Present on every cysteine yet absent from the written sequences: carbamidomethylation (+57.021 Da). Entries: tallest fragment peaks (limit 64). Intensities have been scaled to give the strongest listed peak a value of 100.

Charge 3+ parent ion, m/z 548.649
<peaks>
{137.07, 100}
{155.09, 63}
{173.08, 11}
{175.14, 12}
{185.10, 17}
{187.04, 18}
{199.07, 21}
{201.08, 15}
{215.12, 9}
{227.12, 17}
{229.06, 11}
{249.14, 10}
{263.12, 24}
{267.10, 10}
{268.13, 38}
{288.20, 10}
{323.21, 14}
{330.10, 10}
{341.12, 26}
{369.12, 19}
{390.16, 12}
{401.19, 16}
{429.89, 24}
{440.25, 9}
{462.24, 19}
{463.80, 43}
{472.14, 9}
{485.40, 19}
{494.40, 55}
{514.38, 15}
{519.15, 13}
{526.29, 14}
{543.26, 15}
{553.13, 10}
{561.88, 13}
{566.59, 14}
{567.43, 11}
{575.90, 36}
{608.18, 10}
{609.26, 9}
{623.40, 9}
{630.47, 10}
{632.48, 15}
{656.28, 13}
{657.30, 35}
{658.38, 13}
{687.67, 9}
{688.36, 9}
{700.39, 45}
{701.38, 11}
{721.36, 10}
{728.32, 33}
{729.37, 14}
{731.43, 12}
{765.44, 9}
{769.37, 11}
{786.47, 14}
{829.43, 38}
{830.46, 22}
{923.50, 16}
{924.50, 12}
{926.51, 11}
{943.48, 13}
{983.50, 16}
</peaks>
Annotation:
| m/z | ion |
|---|---|
| 155.09 | y1 +K[+8.0142] |
| 268.13 | y2 +L |
| 657.30 | y5 +YLL |
| 786.47 | y6 +E |
| 923.50 | y7 +H |
| 462.24 | y7(2+) |
| 323.21 | b3 +K[+8.0142]AD |
| 608.18 | b6 +VDA |
| 721.36 | b7 +I |
| 429.89 | b8(2+) +H |
| 575.90 | b10(2+) +EY |
| 632.48 | b11(2+) +L |
| 137.07 | y1-H2O |
| 485.40 | b9-H2O(2+) |
| 623.40 | b11-H2O(2+) |
| 494.40 | y4 or b9(2+) |
| 519.15 | b5-H2O or y8(2+) |
| 658.38 | y5 isotope |
Hits: {"K[+8.0142]ADVDAIHEYLLLK[+8.0142]": "99%"}
Modified residues: a heavy SILAC label on K1 and a heavy SILAC label on K14
Chemical formula: C63[13C]12H122N14[15N]4O22
Calculated mass: 1642.9265 Da
Intensity explained: 41%
Bonds covered: 9 of 13
Measured neutral mass: 1642.925 Da
Residues the ladder does not order: K1-D3, V4-A6

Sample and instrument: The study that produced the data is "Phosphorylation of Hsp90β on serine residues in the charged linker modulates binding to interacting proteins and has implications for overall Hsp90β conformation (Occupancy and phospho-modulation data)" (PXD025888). Taxon: Homo sapiens. Data were collected on Orbitrap Fusion. Low-resolution MS/MS; allow 0.5 m/z on fragment masses.